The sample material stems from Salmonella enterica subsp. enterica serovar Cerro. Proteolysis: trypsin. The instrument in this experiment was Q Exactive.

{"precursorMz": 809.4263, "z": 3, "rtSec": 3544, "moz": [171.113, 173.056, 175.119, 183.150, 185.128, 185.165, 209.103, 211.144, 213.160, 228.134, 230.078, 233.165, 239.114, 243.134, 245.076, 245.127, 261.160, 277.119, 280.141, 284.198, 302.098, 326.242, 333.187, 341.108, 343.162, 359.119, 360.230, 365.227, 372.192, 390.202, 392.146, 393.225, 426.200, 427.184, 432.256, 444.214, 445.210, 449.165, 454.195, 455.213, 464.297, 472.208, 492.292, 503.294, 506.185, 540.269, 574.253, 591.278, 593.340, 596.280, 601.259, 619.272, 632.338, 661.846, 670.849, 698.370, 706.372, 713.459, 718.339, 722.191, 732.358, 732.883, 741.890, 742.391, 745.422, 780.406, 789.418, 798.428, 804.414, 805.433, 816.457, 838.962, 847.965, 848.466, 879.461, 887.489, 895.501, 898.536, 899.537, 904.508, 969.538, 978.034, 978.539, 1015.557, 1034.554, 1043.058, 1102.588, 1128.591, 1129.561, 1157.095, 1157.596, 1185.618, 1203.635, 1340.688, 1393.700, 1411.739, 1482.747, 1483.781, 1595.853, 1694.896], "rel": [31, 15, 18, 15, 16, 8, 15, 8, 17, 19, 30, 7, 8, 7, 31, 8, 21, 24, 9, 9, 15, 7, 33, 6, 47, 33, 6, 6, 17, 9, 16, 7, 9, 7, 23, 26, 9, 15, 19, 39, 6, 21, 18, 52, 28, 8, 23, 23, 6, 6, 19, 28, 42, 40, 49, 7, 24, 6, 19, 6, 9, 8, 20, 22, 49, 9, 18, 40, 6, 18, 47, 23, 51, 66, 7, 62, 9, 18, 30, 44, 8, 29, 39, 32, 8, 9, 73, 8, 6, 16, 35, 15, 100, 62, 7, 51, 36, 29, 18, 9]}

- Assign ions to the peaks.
  - b2, 171.11
- int GD, 173.06
- y1, 175.12
- int LA, 185.13
- int IV-CO, 185.17
- int AH, 209.10
- int IV, 213.16
- b3, 228.13
- int GGD, 230.08
- int FI-CO, 233.17
- int HT, 239.11
- int LE, 243.13
- int DE, 245.08
- y2-NH3, 245.13
- int FI, 261.16
- int EF, 277.12
- int AAH, 280.14
- int VLA, 284.20
- int GDE, 302.10
- int IVL, 326.24
- y3, 333.19
- b4, 343.16
- int GGDE, 359.12
- int FIV, 360.23
- int EFI-H2O, 372.19
- int EFI, 390.20
- int DEF, 392.15
- int LAAH, 393.23
- y4, 432.26
- int GDEF, 449.17
- b5-H2O, 454.20
- b5, 472.21
- y5, 503.29
- a6, 591.28
- b6-H2O, 601.26
- b6, 619.27
- y6, 632.34
- y13-H2O 2+, 661.85
- y13 2+, 670.85
- b14 2+, 706.37
- b7, 732.36
- y15-H2O 2+, 732.88
- y15 2+, 741.89
- y15 2+ 13C, 742.39
- y7, 745.42
- y16-H2O 2+, 789.42
- y16 2+, 798.43
- y8, 816.46
- y17-H2O 2+, 838.96
- y17 2+, 847.97
- y17 2+ 13C, 848.47
- y9, 887.49
- y18-H2O 2+, 895.50
- y18 2+, 904.51
- y19-NH3 2+, 969.54
- y19 2+, 978.03
- y19 2+ 13C, 978.54
- b10, 1015.56
- y11, 1102.59
- y22 2+, 1128.59
- y23 2+, 1157.10
- y23 2+ 13C, 1157.60
- y12-H2O, 1185.62
- y12, 1203.64
- y13, 1340.69
- b14-H2O, 1393.70
- b14, 1411.74
- y15, 1482.75
- y16, 1595.85

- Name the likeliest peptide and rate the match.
  LGGDEFIVLAAHTSQAALEAVASR
Match probability: 0.99
Competing matches: none close

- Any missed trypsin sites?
  No missed cleavages.

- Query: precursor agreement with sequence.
  Referenced to the computed m/z of 809.4273, the error is -1.3 ppm.

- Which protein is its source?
  Anti-FlhC(2)FlhD(4) factor YdiV (pdeR, A0A2T9QFM4), residues 310 to 333; the same sequence is also encoded elsewhere (other genes: 3).